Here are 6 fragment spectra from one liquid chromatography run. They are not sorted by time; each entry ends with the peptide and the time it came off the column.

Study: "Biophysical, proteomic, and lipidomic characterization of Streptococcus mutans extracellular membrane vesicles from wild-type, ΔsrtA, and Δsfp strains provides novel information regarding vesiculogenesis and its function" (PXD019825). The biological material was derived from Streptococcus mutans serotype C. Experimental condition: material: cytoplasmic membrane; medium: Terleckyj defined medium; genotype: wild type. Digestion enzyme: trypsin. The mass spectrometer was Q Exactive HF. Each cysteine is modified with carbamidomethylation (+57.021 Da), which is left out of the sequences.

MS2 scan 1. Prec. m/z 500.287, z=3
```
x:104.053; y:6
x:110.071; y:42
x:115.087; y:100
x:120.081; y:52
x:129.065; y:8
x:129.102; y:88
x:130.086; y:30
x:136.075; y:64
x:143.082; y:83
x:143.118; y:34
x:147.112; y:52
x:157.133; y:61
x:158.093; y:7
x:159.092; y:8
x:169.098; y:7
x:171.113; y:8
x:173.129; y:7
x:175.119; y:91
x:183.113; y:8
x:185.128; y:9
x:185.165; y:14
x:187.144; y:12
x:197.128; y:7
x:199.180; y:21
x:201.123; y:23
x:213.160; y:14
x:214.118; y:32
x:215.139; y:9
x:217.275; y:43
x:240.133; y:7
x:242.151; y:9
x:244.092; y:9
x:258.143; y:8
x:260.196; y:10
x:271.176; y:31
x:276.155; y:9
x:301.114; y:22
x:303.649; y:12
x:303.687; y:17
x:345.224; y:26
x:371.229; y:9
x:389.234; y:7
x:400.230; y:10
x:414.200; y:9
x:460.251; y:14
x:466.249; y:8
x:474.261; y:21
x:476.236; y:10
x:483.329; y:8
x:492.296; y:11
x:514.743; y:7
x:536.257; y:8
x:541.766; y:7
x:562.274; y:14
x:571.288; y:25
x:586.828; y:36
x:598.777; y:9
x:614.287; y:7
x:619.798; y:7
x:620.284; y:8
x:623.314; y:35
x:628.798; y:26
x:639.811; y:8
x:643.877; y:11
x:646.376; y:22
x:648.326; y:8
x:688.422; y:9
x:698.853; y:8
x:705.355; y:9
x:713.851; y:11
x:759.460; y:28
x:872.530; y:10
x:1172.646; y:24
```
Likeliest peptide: AAAIGDQLIEKLEK [near certain, 99%]
Matched peaks:
m/z 147.11: y1
m/z 276.16: y2
m/z 646.38: y5
m/z 759.46: y6
m/z 1172.65: y10
m/z 586.83: y10 2+
m/z 143.08: b2
m/z 214.12: b3
m/z 129.10: y1-H2O
m/z 130.09: y1-NH3
m/z 258.14: y2-H2O
m/z 371.23: y3-H2O
m/z 492.30: y8-NH3 2+
m/z 115.09: a2
m/z 242.15: internal AIG
m/z 301.11: internal GDQ
m/z 414.20: internal IGDQ
tR = 67.6 min

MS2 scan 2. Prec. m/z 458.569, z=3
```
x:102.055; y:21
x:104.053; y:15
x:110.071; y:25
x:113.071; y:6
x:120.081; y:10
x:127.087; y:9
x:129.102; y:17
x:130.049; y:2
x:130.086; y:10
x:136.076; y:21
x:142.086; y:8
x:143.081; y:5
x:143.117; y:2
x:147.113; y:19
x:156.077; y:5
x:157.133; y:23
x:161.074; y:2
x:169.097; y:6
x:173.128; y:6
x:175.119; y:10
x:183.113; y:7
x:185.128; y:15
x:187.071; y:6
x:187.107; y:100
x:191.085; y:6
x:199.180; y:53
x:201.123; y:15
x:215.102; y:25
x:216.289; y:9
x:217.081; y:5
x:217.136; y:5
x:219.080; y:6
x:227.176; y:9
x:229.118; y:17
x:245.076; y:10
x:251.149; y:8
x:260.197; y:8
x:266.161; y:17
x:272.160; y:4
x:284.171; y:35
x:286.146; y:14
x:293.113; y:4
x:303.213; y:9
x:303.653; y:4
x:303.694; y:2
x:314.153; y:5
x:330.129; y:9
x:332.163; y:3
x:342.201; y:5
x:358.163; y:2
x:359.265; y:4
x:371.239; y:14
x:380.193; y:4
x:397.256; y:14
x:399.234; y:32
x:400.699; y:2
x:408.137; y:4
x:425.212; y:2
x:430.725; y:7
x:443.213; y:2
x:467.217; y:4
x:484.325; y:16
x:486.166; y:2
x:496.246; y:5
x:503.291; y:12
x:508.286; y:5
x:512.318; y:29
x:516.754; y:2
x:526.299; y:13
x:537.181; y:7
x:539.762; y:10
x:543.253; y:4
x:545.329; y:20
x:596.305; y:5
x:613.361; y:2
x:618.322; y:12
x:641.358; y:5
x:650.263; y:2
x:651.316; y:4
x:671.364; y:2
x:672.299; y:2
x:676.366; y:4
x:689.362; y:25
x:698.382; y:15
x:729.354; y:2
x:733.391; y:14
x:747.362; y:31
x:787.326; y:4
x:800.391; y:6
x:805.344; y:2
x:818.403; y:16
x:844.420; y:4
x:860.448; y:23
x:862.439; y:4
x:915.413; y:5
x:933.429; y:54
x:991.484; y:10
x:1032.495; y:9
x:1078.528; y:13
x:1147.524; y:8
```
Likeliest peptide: LLDVDEYELHK [near certain, 99%]
Matched peaks:
m/z 147.11: y1
m/z 284.17: y2
m/z 397.26: y3
m/z 526.30: y4
m/z 689.36: y5
m/z 818.40: y6
m/z 933.43: y7
m/z 467.22: y7 2+
m/z 1032.50: y8
m/z 516.75: y8 2+
m/z 1147.52: y9
m/z 227.18: b2
m/z 342.20: b3
m/z 129.10: y1-H2O
m/z 130.09: y1-NH3
m/z 266.16: y2-H2O
m/z 508.29: y4-H2O
m/z 800.39: y6-H2O
m/z 400.70: y6-H2O 2+
m/z 915.41: y7-H2O
m/z 199.18: a2
m/z 330.13: internal DVD
m/z 380.19: internal ELH
m/z 408.14: internal DEY
m/z 443.21: internal LDVD
m/z 537.18: internal DEYE
m/z 543.25: internal YELH
m/z 102.06: imm. E
m/z 110.07: imm. H
m/z 136.08: imm. Y
Apparently also in the isolation window: IALSMIEDAEKR [z=3] - y1 175.12, b2 185.13, y2 303.21, y4 503.29, y5 618.32, y6 747.36, y7 860.45, y8 991.48
tR = 55.5 min

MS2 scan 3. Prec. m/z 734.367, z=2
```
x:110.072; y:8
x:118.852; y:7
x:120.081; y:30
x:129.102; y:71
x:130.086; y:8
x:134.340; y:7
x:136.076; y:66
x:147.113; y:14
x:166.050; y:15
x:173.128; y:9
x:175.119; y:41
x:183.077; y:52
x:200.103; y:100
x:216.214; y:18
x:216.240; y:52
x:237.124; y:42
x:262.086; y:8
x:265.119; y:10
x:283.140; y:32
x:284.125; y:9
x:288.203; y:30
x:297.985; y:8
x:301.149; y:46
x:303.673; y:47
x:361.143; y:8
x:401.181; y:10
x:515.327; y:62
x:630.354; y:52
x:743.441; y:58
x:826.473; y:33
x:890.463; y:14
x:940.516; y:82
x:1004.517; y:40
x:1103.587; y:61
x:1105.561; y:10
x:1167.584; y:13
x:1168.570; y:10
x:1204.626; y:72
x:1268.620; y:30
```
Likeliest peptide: AQTYNM[Oxidation]LDNILR [near certain, 99%]
Matched peaks:
m/z 175.12: y1
m/z 288.20: y2
m/z 515.33: y4
m/z 630.35: y5
m/z 743.44: y6
m/z 890.46: y7
m/z 1004.52: y8
m/z 1167.58: y9
m/z 1268.62: y10
m/z 200.10: b2
m/z 301.15: b3
m/z 826.47: y7-CH4SO
m/z 940.52: y8-CH4SO
m/z 1103.59: y9-CH4SO
m/z 1204.63: y10-CH4SO
m/z 183.08: b2-NH3
m/z 283.14: b3-H2O
m/z 284.13: b3-NH3
m/z 237.12: internal TY-CO
m/z 262.09: internal NM[Oxidation]
m/z 265.12: internal TY
m/z 136.08: imm. Y
tR = 65.4 min

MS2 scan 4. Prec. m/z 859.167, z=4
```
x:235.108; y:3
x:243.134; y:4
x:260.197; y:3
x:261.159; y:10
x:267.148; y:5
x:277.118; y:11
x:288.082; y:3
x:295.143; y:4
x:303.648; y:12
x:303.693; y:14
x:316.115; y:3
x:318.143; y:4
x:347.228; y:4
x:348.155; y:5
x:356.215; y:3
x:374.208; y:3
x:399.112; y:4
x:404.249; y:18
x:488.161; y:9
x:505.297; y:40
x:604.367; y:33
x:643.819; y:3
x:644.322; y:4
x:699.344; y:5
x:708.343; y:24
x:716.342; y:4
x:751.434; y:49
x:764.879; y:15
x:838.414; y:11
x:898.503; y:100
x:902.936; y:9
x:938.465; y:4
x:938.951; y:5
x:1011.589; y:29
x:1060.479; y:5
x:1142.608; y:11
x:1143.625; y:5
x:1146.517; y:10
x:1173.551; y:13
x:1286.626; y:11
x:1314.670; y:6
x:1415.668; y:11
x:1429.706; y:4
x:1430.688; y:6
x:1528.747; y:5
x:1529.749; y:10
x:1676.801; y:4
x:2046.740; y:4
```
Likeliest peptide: STFKDHNTELLELFEAEDGDMIFFVTGSLK [near certain, 99%]
Matched peaks:
m/z 260.20: y2
m/z 347.23: y3
m/z 404.25: y4
m/z 505.30: y5
m/z 604.37: y6
m/z 751.43: y7
m/z 898.50: y8
m/z 1011.59: y9
m/z 1142.61: y10
m/z 1314.67: y12
m/z 1429.71: y13
m/z 716.34: b6
m/z 1060.48: b9
m/z 1173.55: b10
m/z 1286.63: b11
m/z 643.82: b11 2+
m/z 1415.67: b12
m/z 708.34: b12 2+
m/z 1528.75: b13
m/z 764.88: b13 2+
m/z 838.41: b14 2+
m/z 902.94: b15 2+
m/z 938.47: b16 2+
m/z 1146.52: b20 2+
m/z 318.14: b3-H2O
m/z 699.34: b12-H2O 2+
m/z 243.13: internal EL
m/z 261.16: internal LF
m/z 267.15: internal FF-CO
m/z 277.12: internal FE
m/z 288.08: internal DGD
m/z 295.14: internal FF
m/z 316.12: internal AED
m/z 348.16: internal FEA
m/z 356.22: internal ELL
m/z 644.32: b11 2+ isotope
tR = 141.3 min

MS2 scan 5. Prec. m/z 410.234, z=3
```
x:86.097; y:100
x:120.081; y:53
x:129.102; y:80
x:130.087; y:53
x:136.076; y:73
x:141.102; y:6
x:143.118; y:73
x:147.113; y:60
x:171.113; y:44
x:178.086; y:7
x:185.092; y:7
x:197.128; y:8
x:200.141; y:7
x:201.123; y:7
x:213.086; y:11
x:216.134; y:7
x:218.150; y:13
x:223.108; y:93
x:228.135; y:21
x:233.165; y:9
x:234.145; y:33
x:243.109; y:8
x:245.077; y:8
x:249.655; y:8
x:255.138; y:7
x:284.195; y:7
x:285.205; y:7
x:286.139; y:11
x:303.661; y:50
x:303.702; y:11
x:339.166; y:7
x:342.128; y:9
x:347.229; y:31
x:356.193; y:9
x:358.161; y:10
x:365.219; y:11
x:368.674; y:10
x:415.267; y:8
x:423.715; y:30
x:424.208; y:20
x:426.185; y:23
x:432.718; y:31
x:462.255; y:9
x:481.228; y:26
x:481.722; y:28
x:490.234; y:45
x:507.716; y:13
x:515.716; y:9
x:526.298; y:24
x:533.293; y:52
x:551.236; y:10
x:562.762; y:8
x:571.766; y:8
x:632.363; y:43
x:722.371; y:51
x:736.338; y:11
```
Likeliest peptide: AVLNQAVADLSK [near certain, 99%]
Matched peaks:
m/z 147.11: y1
m/z 234.15: y2
m/z 347.23: y3
m/z 462.26: y4
m/z 533.29: y5
m/z 632.36: y6
m/z 171.11: b2
m/z 284.20: b3
m/z 526.30: b5
m/z 129.10: y1-H2O
m/z 130.09: y1-NH3
m/z 216.13: y2-H2O
m/z 143.12: a2
m/z 286.14: internal VAD
m/z 356.19: internal LNQ
m/z 86.10: imm. L/I
tR = 58.3 min

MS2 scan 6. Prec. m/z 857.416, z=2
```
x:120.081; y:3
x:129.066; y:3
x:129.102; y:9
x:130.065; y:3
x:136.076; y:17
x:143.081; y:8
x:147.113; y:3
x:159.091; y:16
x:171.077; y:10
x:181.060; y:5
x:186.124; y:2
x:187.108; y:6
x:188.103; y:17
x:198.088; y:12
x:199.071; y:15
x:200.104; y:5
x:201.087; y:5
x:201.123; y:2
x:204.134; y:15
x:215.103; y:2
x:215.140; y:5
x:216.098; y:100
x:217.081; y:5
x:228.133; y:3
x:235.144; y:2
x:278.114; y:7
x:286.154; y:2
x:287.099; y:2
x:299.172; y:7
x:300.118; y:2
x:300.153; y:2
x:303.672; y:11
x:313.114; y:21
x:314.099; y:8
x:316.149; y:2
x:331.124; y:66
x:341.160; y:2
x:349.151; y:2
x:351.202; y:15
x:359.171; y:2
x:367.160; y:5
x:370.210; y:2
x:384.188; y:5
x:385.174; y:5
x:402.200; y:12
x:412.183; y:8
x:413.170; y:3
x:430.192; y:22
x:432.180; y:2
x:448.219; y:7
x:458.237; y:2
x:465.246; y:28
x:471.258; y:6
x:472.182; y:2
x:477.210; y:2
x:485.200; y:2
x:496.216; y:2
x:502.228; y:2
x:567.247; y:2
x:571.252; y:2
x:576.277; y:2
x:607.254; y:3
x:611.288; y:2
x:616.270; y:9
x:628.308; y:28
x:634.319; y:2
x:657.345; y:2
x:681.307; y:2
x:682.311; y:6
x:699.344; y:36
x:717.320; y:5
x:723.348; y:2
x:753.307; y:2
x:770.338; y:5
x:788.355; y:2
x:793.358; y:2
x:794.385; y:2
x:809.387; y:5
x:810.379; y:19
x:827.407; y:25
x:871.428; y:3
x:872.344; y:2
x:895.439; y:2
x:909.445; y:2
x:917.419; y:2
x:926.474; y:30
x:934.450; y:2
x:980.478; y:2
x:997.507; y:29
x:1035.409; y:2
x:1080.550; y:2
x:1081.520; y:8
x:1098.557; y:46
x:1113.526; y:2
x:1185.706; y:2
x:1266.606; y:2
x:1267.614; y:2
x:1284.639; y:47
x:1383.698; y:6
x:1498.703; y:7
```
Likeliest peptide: NTDVWTAVQAYNFGK [near certain, 99%]
Matched peaks:
m/z 147.11: y1
m/z 204.13: y2
m/z 351.20: y3
m/z 465.25: y4
m/z 628.31: y5
m/z 699.34: y6
m/z 827.41: y7
m/z 926.47: y8
m/z 997.51: y9
m/z 1098.56: y10
m/z 1284.64: y11
m/z 1383.70: y12
m/z 216.10: b2
m/z 331.12: b3
m/z 430.19: b4
m/z 616.27: b5
m/z 717.32: b6
m/z 788.36: b7
m/z 129.10: y1-H2O
m/z 186.12: y2-H2O
m/z 187.11: y2-NH3
m/z 448.22: y4-NH3
m/z 611.29: y5-NH3
m/z 682.31: y6-NH3
m/z 810.38: y7-NH3
m/z 909.45: y8-NH3
m/z 980.48: y9-NH3
m/z 1080.55: y10-H2O
m/z 1081.52: y10-NH3
m/z 1267.61: y11-NH3
m/z 198.09: b2-H2O
m/z 199.07: b2-NH3
m/z 313.11: b3-H2O
m/z 314.10: b3-NH3
m/z 412.18: b4-H2O
m/z 413.17: b4-NH3
m/z 770.34: b7-H2O
m/z 188.10: a2
m/z 402.20: a4
m/z 200.10: internal QA
m/z 215.10: internal DV
m/z 217.08: internal TD
m/z 228.13: internal VQ
m/z 278.11: internal YN
m/z 286.15: internal VW
m/z 299.17: internal AVQ
m/z 316.15: internal TDV
m/z 341.16: internal WTA-H2O
m/z 349.15: internal AYN
m/z 359.17: internal WTA
m/z 370.21: internal AVQA
m/z 458.24: internal VWTA
m/z 477.21: internal QAYN
m/z 496.22: internal AYNF
m/z 502.23: internal TDVW
m/z 120.08: imm. F
m/z 136.08: imm. Y
m/z 159.09: imm. W
tR = 92.1 min